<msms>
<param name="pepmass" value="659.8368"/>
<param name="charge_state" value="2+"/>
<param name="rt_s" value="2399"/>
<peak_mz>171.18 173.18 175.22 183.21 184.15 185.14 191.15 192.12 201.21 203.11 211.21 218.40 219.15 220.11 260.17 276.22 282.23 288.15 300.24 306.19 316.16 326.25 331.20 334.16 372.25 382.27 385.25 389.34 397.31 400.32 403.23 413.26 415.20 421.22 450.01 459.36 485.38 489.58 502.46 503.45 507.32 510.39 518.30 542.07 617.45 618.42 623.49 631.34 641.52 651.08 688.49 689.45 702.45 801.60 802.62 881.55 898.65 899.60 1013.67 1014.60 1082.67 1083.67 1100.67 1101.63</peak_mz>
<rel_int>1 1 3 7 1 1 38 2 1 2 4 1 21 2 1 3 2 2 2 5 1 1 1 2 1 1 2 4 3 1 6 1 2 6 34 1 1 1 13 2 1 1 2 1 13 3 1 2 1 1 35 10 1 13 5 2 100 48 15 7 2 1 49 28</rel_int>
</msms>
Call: SMSDPIADLLTR, 99%
Modifications: none
Monoisotopic mass: 1317.6599 Da
Precursor error: -0.6 ppm
Matched intensity: 87%
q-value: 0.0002
Measured neutral mass: 1317.659 Da
Matched peaks:
ion	m/z
y1	175.22
a2	191.15
b2	219.15
y2	276.22
b3	306.19
y3	389.34
b4-H2O	403.23
b4	421.22
y8++	450.01
y4	502.46
y4 13C	503.45
y5	617.45
y5 13C	618.42
y6	688.49
y6 13C	689.45
y7	801.60
y7 13C	802.62
y8-NH3	881.55
y8	898.65
y8 13C	899.60
y9	1013.67
y9 13C	1014.60
y10	1100.67
y10 13C	1101.63

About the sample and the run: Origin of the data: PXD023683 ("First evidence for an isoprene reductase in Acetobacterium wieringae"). Sample conditions: organism: enrichment culture (Acetobacterium wieringae and Comamonas sp.); material: cells; medium: H2/bicarbonate minimal medium; treatment: no isoprene; time: 10 days. Peptides were generated by digestion with trypsin. MS instrument: Orbitrap Fusion Lumos | fragmentation: HCD. MS2 resolution: low (0.5 m/z tolerance).